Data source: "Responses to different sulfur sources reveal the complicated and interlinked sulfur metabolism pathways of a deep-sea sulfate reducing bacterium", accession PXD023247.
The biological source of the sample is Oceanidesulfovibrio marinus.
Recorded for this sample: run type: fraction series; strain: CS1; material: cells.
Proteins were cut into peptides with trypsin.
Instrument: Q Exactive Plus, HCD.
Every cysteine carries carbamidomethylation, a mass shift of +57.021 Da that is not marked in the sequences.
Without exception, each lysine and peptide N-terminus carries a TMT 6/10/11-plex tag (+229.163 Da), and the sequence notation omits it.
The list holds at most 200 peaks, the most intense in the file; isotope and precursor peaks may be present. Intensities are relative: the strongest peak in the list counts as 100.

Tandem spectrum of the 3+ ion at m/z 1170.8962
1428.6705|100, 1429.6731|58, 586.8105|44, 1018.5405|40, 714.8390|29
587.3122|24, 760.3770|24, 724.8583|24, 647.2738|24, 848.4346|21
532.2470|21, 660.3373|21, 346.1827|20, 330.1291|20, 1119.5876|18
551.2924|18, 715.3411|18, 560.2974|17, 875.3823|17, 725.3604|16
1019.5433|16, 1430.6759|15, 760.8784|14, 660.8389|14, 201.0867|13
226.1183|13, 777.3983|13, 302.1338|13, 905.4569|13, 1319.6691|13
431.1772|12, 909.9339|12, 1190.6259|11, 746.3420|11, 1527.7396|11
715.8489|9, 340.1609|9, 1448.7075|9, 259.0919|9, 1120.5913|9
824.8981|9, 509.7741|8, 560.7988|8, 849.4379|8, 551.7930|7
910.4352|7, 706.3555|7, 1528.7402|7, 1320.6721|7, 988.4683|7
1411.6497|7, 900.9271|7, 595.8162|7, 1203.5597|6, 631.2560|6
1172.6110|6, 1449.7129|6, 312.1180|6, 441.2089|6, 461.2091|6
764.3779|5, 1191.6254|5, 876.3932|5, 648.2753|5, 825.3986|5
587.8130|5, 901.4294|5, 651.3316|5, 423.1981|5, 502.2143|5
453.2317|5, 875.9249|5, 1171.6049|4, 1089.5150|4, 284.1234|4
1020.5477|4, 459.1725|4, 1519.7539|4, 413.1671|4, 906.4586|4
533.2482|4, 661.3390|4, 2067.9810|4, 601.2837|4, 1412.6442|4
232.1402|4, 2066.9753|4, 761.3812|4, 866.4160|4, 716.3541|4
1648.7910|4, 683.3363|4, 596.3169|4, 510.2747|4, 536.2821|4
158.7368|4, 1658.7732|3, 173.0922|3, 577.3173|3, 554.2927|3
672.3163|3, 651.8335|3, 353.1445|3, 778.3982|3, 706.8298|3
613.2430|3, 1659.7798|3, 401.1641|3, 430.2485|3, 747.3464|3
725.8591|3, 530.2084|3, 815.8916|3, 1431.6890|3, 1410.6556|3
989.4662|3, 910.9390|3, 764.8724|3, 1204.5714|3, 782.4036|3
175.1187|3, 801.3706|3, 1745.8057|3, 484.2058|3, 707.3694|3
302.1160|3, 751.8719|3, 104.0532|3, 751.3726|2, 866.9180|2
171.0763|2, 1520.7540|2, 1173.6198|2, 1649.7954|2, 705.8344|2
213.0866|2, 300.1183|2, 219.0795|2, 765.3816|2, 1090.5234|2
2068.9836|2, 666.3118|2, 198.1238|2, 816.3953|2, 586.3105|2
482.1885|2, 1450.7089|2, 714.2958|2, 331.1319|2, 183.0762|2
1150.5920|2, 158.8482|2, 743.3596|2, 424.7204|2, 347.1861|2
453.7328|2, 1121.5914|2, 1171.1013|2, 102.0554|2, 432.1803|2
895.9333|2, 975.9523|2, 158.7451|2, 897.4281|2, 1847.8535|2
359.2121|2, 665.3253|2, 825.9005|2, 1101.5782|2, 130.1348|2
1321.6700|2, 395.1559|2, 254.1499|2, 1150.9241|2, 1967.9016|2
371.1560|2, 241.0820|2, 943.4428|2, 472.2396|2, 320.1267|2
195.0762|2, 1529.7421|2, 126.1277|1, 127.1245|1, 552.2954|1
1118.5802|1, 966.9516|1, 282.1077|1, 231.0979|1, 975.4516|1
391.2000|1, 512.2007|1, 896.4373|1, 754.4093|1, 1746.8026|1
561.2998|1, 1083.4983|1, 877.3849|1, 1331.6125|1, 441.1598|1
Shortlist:
1) EAFEAAGLTAEEAETSM[+15.9949]VPQNTIEVDADNGR (confidence 90%)
Error: +10.3 ppm; Matched intensity: 62%; Bonds covered: 28 of 30; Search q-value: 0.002; Source protein: Probable transcriptional regulatory protein DQK91_09010 (DQK91_09010, A0A6P1ZJ55); Residues: 185-215; Precursor neutral mass: 3509.667 Da
Fragment matches:
E immonium: 102.06
M immonium: 104.05
reporter ion: 126.13
reporter ion: 127.12
reporter ion: 130.13
int(TA): 173.09
y1: 175.12
int(EA-18): 183.08
int(PQ-28): 198.12
int(EA): 201.09
int(ET-18): 213.09
int(PQ): 226.12
int(ET): 231.10
y2: 232.14
int(EE-18): 241.08
int(EE): 259.09
int(TAE-18): 284.12
int(TAE): 302.13
int(AEE-18): 312.12
int(AEE): 330.13
int(AEE) isotope: 331.13
int(PQN): 340.16
y3: 346.18
y3 isotope: 347.19
b1: 359.21
int(AEEA): 401.16
b2: 430.25
int(TAEE): 431.18
int(TAEE) isotope: 432.18
int(PQNT): 441.21
int(EEAE): 459.17
y4: 461.21
y5: 532.25
y5 isotope: 533.25
int(PQNTI): 554.29
b3: 577.32
y6: 647.27
y6 isotope: 648.28
y12^2: 666.31
int(PQNTIE): 683.34
y13-18^2: 705.83
b4: 706.36
y13^2: 714.84
y13^2 isotope: 715.34
y13^2 2nd isotope: 715.85
y13^2 3rd isotope: 716.35
y7: 746.34
y7 isotope: 747.35
y14^2: 764.38
b5: 777.40
b5 isotope: 778.40
b6: 848.43
b6 isotope: 849.44
y8: 875.38
y8 isotope: 876.39
b7: 905.46
b7 isotope: 906.46
y9: 988.47
y9 isotope: 989.47
b8: 1018.54
b8 isotope: 1019.54
b8 2nd isotope: 1020.55
y10: 1089.52
y10 isotope: 1090.52
b9-18: 1101.58
b9: 1119.59
b9 isotope: 1120.59
b9 2nd isotope: 1121.59
b10-18: 1172.61
b10-18 isotope: 1173.62
b10: 1190.63
b10 isotope: 1191.63
y11: 1203.56
y11 isotope: 1204.57
b11: 1319.67
b11 isotope: 1320.67
b11 2nd isotope: 1321.67
y12: 1331.61
y13-18: 1410.66
y13-17: 1411.65
y13-17 isotope: 1412.64
y13: 1428.67
y13 isotope: 1429.67
y13 2nd isotope: 1430.68
y13 3rd isotope: 1431.69
b12: 1448.71
b12 isotope: 1449.71
b12 2nd isotope: 1450.71
b13: 1519.75
b13 isotope: 1520.75
y14: 1527.74
y14 isotope: 1528.74
y14 2nd isotope: 1529.74
b14: 1648.79
b14 isotope: 1649.80